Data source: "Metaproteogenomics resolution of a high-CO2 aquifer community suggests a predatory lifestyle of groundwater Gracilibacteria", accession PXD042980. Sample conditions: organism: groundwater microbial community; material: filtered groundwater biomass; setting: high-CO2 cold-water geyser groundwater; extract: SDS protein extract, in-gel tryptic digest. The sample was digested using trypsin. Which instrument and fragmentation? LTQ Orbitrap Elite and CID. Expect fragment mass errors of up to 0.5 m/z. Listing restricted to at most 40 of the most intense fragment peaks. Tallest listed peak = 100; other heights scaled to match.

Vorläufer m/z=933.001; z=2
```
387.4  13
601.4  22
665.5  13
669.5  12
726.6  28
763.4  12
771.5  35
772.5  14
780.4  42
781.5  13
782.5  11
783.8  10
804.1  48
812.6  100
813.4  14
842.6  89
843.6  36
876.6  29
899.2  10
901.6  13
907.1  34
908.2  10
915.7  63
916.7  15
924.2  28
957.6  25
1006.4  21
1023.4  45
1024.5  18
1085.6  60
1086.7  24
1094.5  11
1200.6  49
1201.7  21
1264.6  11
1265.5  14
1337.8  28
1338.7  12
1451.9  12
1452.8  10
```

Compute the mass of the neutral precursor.
Mass (neutral) 1863.987 Da, computed as (m/z − 1.00728) × 2.

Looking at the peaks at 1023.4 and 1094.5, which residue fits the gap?
The residue matching the gap of 71.1 is alanine (A), residue mass 71.0.

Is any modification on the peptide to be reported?
No, none.

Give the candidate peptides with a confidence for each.
1. LKGDNHDQDAGITIVLR: high, 99%

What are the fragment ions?
387.4 = y3 +VLR, 601.4 = y5 +TI, 771.5 = y7 +GI, 842.6 = y8 +A, 957.6 = y9 +D, 1085.6 = y10 +Q, 1200.6 = y11 +D, 1337.8 = y12 +H, 669.5 = y12^2+, 1451.9 = y13 +N, 726.6 = y13^2+, 812.6 = y15^2+ +GD, 876.6 = y16^2+ +K, 665.5 = b6, 780.4 = b7 +D, 1023.4 = b9 +QD, 1094.5 = b10 +A, 1264.6 = b12 +GI, 763.4 = b7-NH3, 1006.4 = b9-NH3, 924.2 = precursor-H2O^2+, 772.5 = y7 isotope, 781.5 = b7 isotope, 843.6 = y8 isotope, 1024.5 = b9 isotope, 1086.7 = y10 isotope, 1201.7 = y11 isotope, 1338.7 = y12 isotope, 1452.8 = y13 isotope

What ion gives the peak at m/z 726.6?
m/z: 726.6 | Ion: y13^2+ | Description: the last 13 residues (NHDQDAGITIVLR), charge 2+